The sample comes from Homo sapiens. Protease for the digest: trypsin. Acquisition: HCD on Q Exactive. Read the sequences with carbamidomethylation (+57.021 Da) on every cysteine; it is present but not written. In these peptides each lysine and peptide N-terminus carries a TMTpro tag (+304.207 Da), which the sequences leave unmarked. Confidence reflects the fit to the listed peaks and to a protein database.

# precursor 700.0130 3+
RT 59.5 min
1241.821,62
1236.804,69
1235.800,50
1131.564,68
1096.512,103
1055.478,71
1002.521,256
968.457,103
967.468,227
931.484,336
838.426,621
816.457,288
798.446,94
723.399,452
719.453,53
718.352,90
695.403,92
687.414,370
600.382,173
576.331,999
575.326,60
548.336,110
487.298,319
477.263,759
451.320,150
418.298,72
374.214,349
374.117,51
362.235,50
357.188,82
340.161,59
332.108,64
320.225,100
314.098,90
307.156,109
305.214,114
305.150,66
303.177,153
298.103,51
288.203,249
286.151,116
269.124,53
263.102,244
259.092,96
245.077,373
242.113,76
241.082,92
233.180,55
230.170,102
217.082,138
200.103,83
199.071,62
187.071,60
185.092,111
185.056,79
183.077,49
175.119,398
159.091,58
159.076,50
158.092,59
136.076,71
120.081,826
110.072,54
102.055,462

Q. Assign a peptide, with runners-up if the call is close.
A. GDVFDEEADESLLAQR
Match confidence: 0.99

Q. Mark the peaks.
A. y1 +R = 175.119; y2 +Q = 303.177; y3 +A = 374.214; y4 +L = 487.298; y5 +L = 600.382; y6 +S = 687.414; y7 +E = 816.457; y8 +D = 931.484; y9 +A = 1002.521; y10 +E = 1131.564; b1 +G = 362.235; b2 +D = 477.263; b3 +V = 576.331; b4 +F = 723.399; b5 +D = 838.426; b6 +E = 967.468; b7 +E = 1096.512; y1-17 = 158.092; y2-17 = 286.151; y3-17 = 357.188; y7-18 = 798.446; a3 = 548.336; a4 = 695.403; AD-28 internal = 159.076; AD internal = 187.071; ES-18 internal = 199.071; AQ internal = 200.103; ES internal = 217.082; EE-18 internal = 241.082; DE internal = 245.077; EE internal = 259.092; FD internal = 263.102; DES-18 internal = 314.098; DES internal = 332.108; DEE internal = 374.117; imm. E = 102.055; imm. F = 120.081; whole tag = 305.214

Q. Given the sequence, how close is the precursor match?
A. The theoretical value, m/z 700.0135, yields a relative error of -0.7 ppm.

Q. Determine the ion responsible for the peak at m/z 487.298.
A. The peak at m/z 487.298 is the ion y4, which here means the last 4 residues (LAQR), charge 1+.

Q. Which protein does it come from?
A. Protein YAE1 homolog (YAE1, Q9NRH1), residues 17 to 32.